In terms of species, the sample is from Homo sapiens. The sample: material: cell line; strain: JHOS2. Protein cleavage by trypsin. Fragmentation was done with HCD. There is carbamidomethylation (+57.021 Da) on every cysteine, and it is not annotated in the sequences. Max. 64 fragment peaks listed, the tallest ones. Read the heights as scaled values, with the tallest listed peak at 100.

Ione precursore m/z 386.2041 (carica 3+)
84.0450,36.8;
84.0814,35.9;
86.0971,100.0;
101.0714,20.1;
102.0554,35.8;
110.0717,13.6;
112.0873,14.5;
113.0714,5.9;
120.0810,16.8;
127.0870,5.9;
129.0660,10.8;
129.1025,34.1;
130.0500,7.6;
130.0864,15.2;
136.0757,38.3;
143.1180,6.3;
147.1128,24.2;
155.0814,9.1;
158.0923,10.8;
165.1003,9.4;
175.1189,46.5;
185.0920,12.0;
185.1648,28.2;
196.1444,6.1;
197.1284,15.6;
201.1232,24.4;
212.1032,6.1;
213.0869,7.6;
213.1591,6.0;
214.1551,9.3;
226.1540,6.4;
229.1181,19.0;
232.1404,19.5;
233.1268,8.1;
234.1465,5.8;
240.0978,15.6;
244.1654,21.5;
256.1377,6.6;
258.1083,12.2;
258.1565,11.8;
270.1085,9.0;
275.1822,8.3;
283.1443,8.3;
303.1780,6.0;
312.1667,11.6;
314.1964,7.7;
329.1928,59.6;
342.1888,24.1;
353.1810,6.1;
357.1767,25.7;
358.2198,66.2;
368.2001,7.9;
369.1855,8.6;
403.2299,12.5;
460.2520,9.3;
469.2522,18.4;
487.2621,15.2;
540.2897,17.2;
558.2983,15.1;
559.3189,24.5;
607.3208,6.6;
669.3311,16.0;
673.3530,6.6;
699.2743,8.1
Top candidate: VEQIEAGTPGR 0.99
Mass error: +1.8 ppm
Share of listed intensity explained: 48%
Source protein: Thioredoxin reductase 1, cytoplasmic (TXNRD1, Q16881)
Organism: Homo sapiens
Measured neutral mass: 1155.590 Da
Assignments: 175.1189 = y1 | 232.1404 = y2 | 329.1928 = y3 | 165.1003 = y3^2 | 487.2621 = y5 | 558.2983 = y6 | 353.1810 = y10^3 | 229.1181 = b2 | 357.1767 = b3 | 158.0923 = y1-NH3 | 312.1667 = y3-NH3 | 469.2522 = y5-H2O | 540.2897 = y6-H2O | 669.3311 = y7-H2O | 201.1232 = a2 | 240.0978 = int(EAG-H2O) | 258.1083 = int(EAG) | 84.0450 = imm. E-H2O | 86.0971 = imm. L/I | 101.0714 = imm. Q | 102.0554 = imm. E | 112.0873 = imm. R-NH3